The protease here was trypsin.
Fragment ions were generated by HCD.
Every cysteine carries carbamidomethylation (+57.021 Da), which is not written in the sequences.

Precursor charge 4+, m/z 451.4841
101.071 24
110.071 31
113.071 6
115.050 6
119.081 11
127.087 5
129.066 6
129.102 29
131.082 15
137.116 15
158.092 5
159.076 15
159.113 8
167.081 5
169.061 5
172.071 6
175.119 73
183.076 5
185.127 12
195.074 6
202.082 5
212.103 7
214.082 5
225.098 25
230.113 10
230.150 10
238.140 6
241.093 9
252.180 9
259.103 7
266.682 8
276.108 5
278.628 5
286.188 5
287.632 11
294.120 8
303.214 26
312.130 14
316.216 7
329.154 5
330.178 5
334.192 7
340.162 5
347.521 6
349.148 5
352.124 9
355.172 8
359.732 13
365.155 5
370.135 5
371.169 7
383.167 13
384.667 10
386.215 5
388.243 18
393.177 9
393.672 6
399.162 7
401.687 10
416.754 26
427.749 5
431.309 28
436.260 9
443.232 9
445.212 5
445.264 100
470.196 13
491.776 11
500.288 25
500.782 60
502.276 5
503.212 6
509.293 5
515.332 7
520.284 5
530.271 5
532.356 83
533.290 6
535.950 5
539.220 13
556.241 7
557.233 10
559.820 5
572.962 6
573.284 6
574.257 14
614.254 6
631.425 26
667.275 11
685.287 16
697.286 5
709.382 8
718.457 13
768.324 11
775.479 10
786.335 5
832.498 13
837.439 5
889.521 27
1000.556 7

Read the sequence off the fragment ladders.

With a charge of 4+, the precursor at m/z 451.4841 amounts to 1801.907 Da as a neutral molecule.

Series: y; read from: C-terminus; start: water plus a proton (19.018):
y1 175.119: +156.101 = R
y2 303.214: +128.095 = K
y3 431.309: +128.095 = K
y4 532.356: +101.047 = T
y5 631.425: +99.069 = V
y6 718.457: +87.032 = S
y7 775.479: +57.022 = G
y8 832.498: +57.019 = G
y9 889.521: +57.023 = G
Step from the last y ion to MH+: 913.39 = a stretch that the mass alone does not identify

The b ions, taken from the N-terminus, build up from a proton (1.007):
b2 159.076: +158.069 = maybe A + S, or G + T; order not shown
b4 383.167: +224.091 = maybe H + S; order not shown
b5 470.196: +87.029 = S
b6 557.233: +87.037 = S
b7 685.287: +128.054 = Q
b8 786.335: +101.048 = T

From b 786.335, y 889.521 and the neutral mass: 128.07 = Q

Together the steps give [158.069][224.091]SSQTQGGGSVTKKR, with each open stretch written as its mass.

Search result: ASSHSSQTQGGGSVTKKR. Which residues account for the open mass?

AS weighs 158.069, for the gap of 158.069.
SH weighs 224.091, for the gap of 224.091.
Whole peptide: calculated 1801.903 Da, measured 1801.907.

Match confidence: secure, 99%
Ion assignments: y9++ at 445.264 | y4 at 532.356 | y1 at 175.119 | y10-NH3++ at 500.782 | imm(H) at 110.071 | y3 at 431.309 | y9 at 889.521 | y5 at 631.425 | y2 at 303.214 | y8++ at 416.754 | internal-SH at 225.098 | y10-H2O++ at 500.288 | imm(Q) at 101.071 | y7++ at 388.243 | b7 at 685.287 | a2 at 131.082 | b2 at 159.076 | internal-SSH at 312.130 | b5 at 470.196 | y8 at 832.498 | b4 at 383.167 | y6++ at 359.732 | b6-H2O at 539.220 | y6 at 718.457 | b8-H2O at 768.324 | b7-H2O at 667.275 | internal-QT at 230.113 | b8-H2O++ at 384.667 | b6 at 557.233 | internal-TK at 230.150 | y7 at 775.479 | y9-H2O++ at 436.260 | internal-SSH-H2O at 294.120 | a4 at 355.172 | y4++ at 266.682 | internal-QT-H2O at 212.103 | internal-GGGS at 259.103 | internal-SSHS at 399.162 | y5++ at 316.216 | y10-NH3 at 1000.556 | y4-NH3 at 515.332 | internal-GGG at 172.071 | internal-GG at 115.050 | b8++ at 393.672 | internal-GGS at 202.082 | y10++ at 509.293 | y1-NH3 at 158.092 | y2-NH3 at 286.188 | y11++ at 559.820 | b8 at 786.335 | b4-H2O at 365.155